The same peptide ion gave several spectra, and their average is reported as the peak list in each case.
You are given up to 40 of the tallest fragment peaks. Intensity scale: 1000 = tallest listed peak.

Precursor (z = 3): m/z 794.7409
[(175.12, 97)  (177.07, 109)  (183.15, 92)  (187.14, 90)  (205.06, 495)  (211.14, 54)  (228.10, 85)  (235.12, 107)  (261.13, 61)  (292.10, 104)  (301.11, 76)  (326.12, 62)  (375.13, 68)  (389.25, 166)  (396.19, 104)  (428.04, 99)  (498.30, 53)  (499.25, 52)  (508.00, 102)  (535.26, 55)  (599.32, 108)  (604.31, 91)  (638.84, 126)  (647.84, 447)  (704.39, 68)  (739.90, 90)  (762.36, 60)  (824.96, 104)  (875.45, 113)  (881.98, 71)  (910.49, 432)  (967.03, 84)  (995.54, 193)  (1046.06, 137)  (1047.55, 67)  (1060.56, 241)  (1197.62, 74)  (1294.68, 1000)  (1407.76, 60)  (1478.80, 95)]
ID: M(+15.99)GSTGIGNGIAIPHGKLEEDTLR (almost certain, 99%)
Modifications: oxidation on M1 | Elemental formula: C100H168N30O35S | Calculated mass: 2381.2009 Da | Bonds covered: 16 of 22 | From protein: Nitrogen regulatory protein (ptsN, P69829) | Protein positions: 60-82 | Taxon: Escherichia coli | Order not fixed by the main ion series: M1-G2, G9-I10, G15-K16, E18-D20, T21-L22
Ion assignments: 1294.68 [y11]; 205.06 [b2]; 647.84 [y11++]; 910.49 [y17++]; 1060.56 [y9]; 995.54 [y19++]; 389.25 [y3]; 1046.06 [y20++]; 638.84 [y11-H2O++]; 875.45 [y7]; 177.07 [a2]; 599.32 [y10++]; 235.12 [int. PH]; 824.96 [y15++]; 292.10 [b3]; 175.12 [y1]; 1478.80 [y13]; 183.15 [int. IP-CO]; 739.90 [y13++]; 228.10 [b3-CH4SO]; 967.03 [y18++]; 1197.62 [y10]; 881.98 [y16++]; 375.13 [b4-H2O]; 704.39 [y12++]; 762.36 [y6]; 1407.76 [y12]; 211.14 [int. IP]; 499.25 [b6-CH4SO]

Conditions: Sample organism: Escherichia coli. Fragmented using HCD.